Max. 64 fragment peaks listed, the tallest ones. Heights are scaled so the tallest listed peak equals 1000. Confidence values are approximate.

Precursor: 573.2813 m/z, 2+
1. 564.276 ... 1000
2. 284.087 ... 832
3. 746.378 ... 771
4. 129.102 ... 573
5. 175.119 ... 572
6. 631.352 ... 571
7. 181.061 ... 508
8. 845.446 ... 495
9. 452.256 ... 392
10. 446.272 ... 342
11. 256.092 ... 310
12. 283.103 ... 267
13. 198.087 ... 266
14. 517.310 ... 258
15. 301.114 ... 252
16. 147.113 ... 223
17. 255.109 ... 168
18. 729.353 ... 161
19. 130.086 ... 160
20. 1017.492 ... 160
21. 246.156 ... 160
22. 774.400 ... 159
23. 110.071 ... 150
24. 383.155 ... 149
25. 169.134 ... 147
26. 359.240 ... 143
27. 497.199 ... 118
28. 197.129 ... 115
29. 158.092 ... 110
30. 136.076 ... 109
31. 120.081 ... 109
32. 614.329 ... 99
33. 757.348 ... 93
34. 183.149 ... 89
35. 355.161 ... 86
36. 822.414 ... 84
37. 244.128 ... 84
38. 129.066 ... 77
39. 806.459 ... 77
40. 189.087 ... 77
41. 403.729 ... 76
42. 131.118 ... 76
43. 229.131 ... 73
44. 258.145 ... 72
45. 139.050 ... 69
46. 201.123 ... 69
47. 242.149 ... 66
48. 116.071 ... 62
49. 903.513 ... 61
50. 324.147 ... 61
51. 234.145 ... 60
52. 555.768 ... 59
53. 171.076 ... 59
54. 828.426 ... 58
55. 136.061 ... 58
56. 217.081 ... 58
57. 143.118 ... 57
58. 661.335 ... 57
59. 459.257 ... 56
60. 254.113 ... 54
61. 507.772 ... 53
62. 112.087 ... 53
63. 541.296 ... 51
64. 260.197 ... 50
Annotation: 175.119 -> y(1); 246.156 -> y(2); 359.240 -> y(3); 446.272 -> y(4); 517.310 -> y(5); 631.352 -> y(6); 746.378 -> y(7); 845.446 -> y(8); 1017.492 -> y(9); 301.114 -> b(2); 158.092 -> y(1)-NH3; 229.131 -> y(2)-NH3; 614.329 -> y(6)-NH3; 729.353 -> y(7)-NH3; 828.426 -> y(8)-NH3; 283.103 -> b(2)-H2O; 284.087 -> b(2)-NH3; 383.155 -> b(3)-NH3; 497.199 -> b(4)-H2O; 564.276 -> p-H2O^2; 201.123 -> internal SL; 112.087 -> imm(R-NH3)
Ranked matches:
1. QD(+57.02)VDNASLAR (0.90)
Theoretical neutral mass: 1144.5473 Da | Bond coverage: 9 of 9 | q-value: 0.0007 | Species: Homo sapiens | Precursor neutral mass: 1144.548 Da | Order not fixed by the main ion series: none

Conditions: Biological source: Homo sapiens. Digestion protease: trypsin. Setup: Q Exactive, HCD.